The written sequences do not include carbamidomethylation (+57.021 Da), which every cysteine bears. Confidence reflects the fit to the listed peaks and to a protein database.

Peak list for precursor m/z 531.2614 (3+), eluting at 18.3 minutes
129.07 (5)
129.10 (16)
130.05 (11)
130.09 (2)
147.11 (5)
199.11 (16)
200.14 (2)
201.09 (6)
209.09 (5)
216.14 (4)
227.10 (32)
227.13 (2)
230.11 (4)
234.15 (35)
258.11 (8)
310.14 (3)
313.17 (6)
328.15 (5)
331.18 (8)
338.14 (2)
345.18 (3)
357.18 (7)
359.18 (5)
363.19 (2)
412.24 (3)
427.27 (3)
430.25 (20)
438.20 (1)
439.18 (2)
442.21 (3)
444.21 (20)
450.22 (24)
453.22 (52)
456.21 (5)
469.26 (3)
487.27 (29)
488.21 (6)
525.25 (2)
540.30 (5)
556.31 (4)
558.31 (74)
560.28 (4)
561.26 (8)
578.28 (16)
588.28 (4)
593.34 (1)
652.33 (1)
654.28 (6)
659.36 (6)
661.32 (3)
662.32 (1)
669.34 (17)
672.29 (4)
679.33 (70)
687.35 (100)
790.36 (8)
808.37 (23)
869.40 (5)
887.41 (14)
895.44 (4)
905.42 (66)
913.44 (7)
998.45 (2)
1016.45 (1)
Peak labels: 147.11 (y1); 234.15 (y2); 363.19 (y3); 450.22 (y4); 578.28 (y5); 679.33 (y6); 808.37 (y7); 905.42 (y8); 453.22 (y8^2); 200.14 (b2); 331.18 (b3); 430.25 (b4); 487.27 (b5); 558.31 (b6); 687.35 (b7); 913.44 (b9); 129.10 (y1-H2O); 130.09 (y1-NH3); 216.14 (y2-H2O); 345.18 (y3-H2O); 561.26 (y5-NH3); 661.32 (y6-H2O); 790.36 (y7-H2O); 887.41 (y8-H2O); 444.21 (y8-H2O^2); 1016.45 (y9-H2O); 313.17 (b3-H2O); 412.24 (b4-H2O); 469.26 (b5-H2O); 540.30 (b6-H2O); 669.34 (b7-H2O); 895.44 (b9-H2O); 659.36 (a7); 129.07 (GA internal); 199.11 (EP-CO internal); 201.09 (AE internal); 209.09 (EP-H2O internal); 227.10 (EP internal); 230.11 (TQ internal); 258.11 (GAE internal); 310.14 (PET-H2O internal); 328.15 (PET internal); 357.18 (VGAE internal); 359.18 (AMVG internal); 456.21 (PETQ internal); 672.29 (PETQSE internal)
Assignment: KAMVGAEPETQSESK
Confidence: near certain, 99%
Elemental formula: C65H110N18O26S
Theoretical neutral mass: 1590.7559 Da
Intensity explained: 93%
Backbone bonds with an ion: 13 of 14
From protein: Armadillo repeat-containing X-linked protein 4 (ARMCX4, Q5H9R4)
Organism: Homo sapiens
Precursor neutral mass: 1590.762 Da

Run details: The specimen is from Homo sapiens. Peptide fragmentation: HCD.